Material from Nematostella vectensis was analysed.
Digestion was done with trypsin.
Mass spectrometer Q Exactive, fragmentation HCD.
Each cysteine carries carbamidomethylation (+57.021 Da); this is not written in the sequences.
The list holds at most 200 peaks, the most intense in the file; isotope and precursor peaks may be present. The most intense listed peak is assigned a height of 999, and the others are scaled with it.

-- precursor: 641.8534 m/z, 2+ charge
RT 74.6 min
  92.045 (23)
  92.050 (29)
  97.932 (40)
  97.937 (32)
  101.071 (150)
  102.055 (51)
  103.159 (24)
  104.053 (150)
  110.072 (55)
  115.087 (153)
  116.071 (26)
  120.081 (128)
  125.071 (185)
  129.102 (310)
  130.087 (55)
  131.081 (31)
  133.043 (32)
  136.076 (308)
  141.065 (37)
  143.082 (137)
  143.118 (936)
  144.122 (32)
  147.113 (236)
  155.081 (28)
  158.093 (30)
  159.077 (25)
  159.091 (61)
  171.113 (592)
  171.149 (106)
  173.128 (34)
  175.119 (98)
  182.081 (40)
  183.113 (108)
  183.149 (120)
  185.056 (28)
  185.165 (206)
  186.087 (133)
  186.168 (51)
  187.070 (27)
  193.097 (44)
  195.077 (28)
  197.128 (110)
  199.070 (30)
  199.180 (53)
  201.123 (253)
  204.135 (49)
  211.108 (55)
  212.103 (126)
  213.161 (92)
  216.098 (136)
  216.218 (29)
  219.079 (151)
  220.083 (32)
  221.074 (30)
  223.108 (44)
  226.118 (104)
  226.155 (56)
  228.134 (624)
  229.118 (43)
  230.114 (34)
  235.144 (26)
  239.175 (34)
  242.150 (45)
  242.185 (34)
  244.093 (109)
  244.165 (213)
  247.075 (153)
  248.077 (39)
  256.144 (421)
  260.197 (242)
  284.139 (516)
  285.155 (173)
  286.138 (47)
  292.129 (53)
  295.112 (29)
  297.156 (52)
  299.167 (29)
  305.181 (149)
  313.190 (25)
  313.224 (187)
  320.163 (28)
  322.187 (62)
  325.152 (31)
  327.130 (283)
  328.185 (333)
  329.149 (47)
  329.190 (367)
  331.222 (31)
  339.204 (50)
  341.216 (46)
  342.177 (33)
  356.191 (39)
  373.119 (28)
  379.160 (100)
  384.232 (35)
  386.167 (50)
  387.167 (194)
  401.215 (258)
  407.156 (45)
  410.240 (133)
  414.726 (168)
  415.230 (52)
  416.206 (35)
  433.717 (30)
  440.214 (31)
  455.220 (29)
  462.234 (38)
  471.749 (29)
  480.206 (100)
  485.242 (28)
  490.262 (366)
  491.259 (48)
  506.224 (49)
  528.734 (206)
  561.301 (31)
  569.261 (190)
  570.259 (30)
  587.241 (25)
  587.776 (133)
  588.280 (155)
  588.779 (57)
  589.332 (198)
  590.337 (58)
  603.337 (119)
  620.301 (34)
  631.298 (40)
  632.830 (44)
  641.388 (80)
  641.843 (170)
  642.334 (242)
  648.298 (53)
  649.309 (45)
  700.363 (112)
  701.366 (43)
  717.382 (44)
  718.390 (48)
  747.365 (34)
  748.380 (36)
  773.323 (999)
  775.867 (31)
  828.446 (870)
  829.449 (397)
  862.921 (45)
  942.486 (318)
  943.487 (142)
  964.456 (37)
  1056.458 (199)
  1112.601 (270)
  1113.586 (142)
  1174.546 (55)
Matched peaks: 147.113: y1 +K | 260.197: y2 +I | 603.337: y5 +IDD | 828.446: y7 +PQ | 414.726: y7 2+ | 942.486: y8 +N | 471.749: y8 2+ | 1112.601: y10 +GL | 171.113: b2 +AV | 228.134: b3 +G | 341.216: b4 +L | 129.102: y1-H2O | 130.087: y1-NH3 | 242.185: y2-H2O | 143.118: a2 | 313.224: a4 | 285.155: int GLN | 339.204: int PQI | 101.071: immonium Q | 144.122: a2 13C | 415.230: y7 2+ 13C | 829.449: y7 13C | 943.487: y8 13C
Likeliest peptide: AVGLNPQIDDIK
Conf.: 99%
Theoretical neutral mass: 1281.6929 Da | Precursor mass error: -0.5 ppm | Matched intensity: 33% | Backbone bonds with an ion: 7 of 11 | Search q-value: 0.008 | Observed mass: 1281.692 Da